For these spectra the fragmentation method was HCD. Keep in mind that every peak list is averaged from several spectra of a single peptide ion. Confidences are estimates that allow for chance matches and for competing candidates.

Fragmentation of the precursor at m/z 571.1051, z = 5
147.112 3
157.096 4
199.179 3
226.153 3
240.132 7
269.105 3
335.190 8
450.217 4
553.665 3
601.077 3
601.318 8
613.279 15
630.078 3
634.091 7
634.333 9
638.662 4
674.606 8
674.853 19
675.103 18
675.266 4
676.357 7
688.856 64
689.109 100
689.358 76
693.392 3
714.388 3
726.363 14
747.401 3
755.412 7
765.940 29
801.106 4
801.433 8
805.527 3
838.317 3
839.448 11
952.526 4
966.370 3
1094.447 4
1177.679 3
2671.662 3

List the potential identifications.
VGYMHWYQQKPGKAPKLLIYDTSK
Conf.: confident, 99%

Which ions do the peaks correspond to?
147.112: y1 | 157.096: b2 | 335.190: y3 | 450.217: y4 | 553.665: y15^3 | 613.279: y5 | 693.392: y18^3 | 726.363: y6 | 755.412: y19^3 | 765.940: y14^2 | 801.106: y20^3 | 801.433: b20^3 | 839.448: y7 | 952.526: y8 | 1177.679: y10

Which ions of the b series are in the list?
b2 and b20.